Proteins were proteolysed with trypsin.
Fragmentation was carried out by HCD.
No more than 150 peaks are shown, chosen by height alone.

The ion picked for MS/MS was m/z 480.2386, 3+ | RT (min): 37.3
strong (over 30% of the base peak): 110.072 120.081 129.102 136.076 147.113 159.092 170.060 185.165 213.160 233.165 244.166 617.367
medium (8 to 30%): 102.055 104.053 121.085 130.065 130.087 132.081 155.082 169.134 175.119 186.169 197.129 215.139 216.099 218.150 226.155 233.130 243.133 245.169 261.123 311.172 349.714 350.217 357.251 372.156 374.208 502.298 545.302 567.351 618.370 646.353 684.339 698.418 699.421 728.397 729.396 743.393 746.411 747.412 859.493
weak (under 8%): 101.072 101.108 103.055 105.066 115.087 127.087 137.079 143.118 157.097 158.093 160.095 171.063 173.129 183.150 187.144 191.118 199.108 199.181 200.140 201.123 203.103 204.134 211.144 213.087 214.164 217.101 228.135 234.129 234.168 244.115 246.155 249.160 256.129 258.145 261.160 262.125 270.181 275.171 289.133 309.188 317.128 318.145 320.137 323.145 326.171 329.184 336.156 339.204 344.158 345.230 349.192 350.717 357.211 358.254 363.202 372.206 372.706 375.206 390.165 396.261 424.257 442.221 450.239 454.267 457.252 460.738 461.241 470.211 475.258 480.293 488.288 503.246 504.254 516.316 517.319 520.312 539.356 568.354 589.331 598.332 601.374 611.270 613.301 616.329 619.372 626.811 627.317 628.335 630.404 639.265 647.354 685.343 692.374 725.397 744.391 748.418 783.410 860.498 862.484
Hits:
  WFANHVAYTMAK | 0.99
Formula: C68H95N17O16S
Theoretical neutral mass: 1437.6863 Da
Error: +5.3 ppm
Explained intensity: 28%
Backbone bonds with an ion: 9 of 11
Observed mass: 1437.694 Da
Residues the ladder does not order: F2-N4
Peaks accounted for:
y1 147.113
y2 218.150
y3 349.192
y4 450.239
y5 613.301
y6 684.339
y7 783.410
y8^2+ 460.738
y11^2+ 626.811
y1-18 129.102
y1-17 130.087
y2-18 200.140
y2-17 201.123
b5-17 639.265
b5-17^2+ 320.137
AYT-18 internal 318.145
ANH internal 323.145
AYT internal 336.156
Imm-K 101.108
Imm-M 104.053
Imm-H 110.072
Imm-F 120.081
Imm-Y 136.076
Imm-W 159.092
Imm-F iso1 121.085
Imm-Y iso1 137.079
Imm-W iso1 160.095
y11^2+ iso1 627.317
y6 iso1 685.343